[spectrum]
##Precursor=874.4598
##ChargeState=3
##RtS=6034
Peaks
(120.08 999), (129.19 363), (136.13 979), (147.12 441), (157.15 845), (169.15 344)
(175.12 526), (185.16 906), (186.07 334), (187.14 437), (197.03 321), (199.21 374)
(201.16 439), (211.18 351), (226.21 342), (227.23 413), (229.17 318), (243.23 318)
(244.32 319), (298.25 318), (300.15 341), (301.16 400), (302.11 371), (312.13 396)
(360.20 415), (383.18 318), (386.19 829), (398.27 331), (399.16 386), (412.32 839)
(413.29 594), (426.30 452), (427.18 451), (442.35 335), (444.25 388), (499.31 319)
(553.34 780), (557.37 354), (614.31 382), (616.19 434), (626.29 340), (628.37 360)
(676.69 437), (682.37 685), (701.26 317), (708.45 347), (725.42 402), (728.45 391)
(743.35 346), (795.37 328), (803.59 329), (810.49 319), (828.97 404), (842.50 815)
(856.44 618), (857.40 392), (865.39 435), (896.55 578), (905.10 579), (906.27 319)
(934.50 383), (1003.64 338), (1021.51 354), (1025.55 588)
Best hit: AIDDAAAGKPFDPTLLETLEGLAHR
P(correct): 99%
Molecular formula: C116H185N31O38
Monoisotopic mass: 2620.3497 Da
Matched intensity: 33%
Bonds covered: 15 of 24
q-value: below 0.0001
Observed mass: 2620.358 Da
Stretches of unproven order: A1-I2, D4-A6, G8-K9, F11-D12, P13-L16, G21-L22
Peak labels:
120.08,imm F
157.15,a2 or y1-H2O
175.12,y1
185.16,b2
300.15,b3
312.13,y2
383.18,y3
553.34,y5
557.37,b6
628.37,b7
682.37,y6
725.42,y13 2+
795.37,y7
856.44,y15 2+
896.55,y8
905.10,y16 2+
1025.55,y9

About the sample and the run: Recorded for this sample: organism: Salmonella enterica serovar Typhimurium; material: cells; medium: M9CA medium with glucose. Protease for the digest: trypsin. Analysis was carried out on Orbitrap Fusion Lumos. Fragment masses are of low resolution, good to about 0.5 m/z.